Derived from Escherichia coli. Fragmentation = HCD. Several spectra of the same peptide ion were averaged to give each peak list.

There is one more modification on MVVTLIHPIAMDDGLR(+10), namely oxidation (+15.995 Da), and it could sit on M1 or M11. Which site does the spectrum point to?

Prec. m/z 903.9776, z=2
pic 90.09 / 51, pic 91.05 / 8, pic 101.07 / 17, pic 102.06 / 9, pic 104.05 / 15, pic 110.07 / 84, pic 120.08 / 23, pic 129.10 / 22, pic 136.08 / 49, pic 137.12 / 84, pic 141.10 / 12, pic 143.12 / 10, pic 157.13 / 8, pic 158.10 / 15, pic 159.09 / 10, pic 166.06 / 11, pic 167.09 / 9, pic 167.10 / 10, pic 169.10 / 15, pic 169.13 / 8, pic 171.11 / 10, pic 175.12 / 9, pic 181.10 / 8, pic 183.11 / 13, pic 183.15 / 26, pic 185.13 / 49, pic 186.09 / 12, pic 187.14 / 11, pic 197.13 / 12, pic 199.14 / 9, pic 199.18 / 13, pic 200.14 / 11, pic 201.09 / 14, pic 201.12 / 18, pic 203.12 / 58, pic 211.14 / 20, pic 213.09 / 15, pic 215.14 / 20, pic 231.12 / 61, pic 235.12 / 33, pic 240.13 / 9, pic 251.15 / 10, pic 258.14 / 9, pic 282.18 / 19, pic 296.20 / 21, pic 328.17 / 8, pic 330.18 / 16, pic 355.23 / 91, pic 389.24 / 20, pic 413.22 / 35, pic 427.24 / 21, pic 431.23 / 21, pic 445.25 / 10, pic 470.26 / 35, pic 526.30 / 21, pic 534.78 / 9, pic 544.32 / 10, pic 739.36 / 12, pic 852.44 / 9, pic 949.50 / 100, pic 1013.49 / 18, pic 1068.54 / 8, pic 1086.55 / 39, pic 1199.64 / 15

Checked against b(2) at 231.12, b(4) at 431.23 and y(9) at 1013.49: M11 fits, no fit for M1. MVVTLIHPIAM(ox)DDGLR(+10), with M11 as the site.

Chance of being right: 99%
Fragment annotation: 104.05 Imm-M, 110.07 Imm-H, 185.13 y(1), 203.12 a(2), 231.12 b(2), 282.18 int. PIA, 330.18 b(3), 355.23 y(3), 413.22 b(4)-H2O, 431.23 b(4), 470.26 y(4), 526.30 b(5)-H2O, 544.32 b(5), 739.36 y(7)-CH4SO, 852.44 y(8)-CH4SO, 949.50 y(9)-CH4SO, 1013.49 y(9), 1086.55 y(10)-CH4SO, 1199.64 y(11)-CH4SO